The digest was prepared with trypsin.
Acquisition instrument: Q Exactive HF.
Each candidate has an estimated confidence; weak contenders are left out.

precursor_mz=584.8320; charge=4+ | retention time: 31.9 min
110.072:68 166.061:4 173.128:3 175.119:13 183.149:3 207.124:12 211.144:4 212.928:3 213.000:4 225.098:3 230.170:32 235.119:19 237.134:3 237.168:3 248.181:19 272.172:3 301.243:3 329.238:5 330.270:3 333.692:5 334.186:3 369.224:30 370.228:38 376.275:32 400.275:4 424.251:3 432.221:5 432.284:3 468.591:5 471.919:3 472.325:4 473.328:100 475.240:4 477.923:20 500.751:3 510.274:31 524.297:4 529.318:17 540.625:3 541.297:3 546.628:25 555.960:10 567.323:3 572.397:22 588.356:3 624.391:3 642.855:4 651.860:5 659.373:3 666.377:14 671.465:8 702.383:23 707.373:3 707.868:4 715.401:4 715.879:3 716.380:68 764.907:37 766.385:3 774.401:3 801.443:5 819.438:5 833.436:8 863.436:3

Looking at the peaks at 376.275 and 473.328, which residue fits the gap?
For a gap of 97.053, the match is proline (P), with residue mass 97.053.

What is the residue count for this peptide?
Length: 17 residues.

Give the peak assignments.
473.328 y2 | 110.072 H immonium | 716.380 b11²⁺ | 764.907 b12²⁺ | 376.275 y1 | 230.170 intact tag | 510.274 b12³⁺ | 572.397 y3 | 477.923 b11³⁺ | 235.119 int. HP | 529.318 b3 | 666.377 b4 | 207.124 int. HP-CO | 555.960 b13³⁺ | 671.465 y4 | 833.436 b13²⁺ | 333.692 b4²⁺ | 651.860 b10²⁺ | 329.238 b1 | 524.297 b7²⁺ | 400.275 b2 | 707.868 b11-NH3²⁺ | 642.855 b10-H2O²⁺ | 237.168 y2²⁺ | 334.186 int. PHV | 707.373 b11-H2O²⁺ | 237.134 int. HV | 301.243 a1

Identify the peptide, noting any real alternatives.
* (tmt)-VAEHPQRPASEPHVVPK(tmt), very high

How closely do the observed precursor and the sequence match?
The error is -7.6 ppm relative to the theoretical m/z of 584.8364.

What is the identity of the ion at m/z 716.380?
Peak m/z 716.380 -> b11²⁺: the first 11 residues (VAEHPQRPASE), charge 2+.

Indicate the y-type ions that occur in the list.
y1, y2, y3 and y4.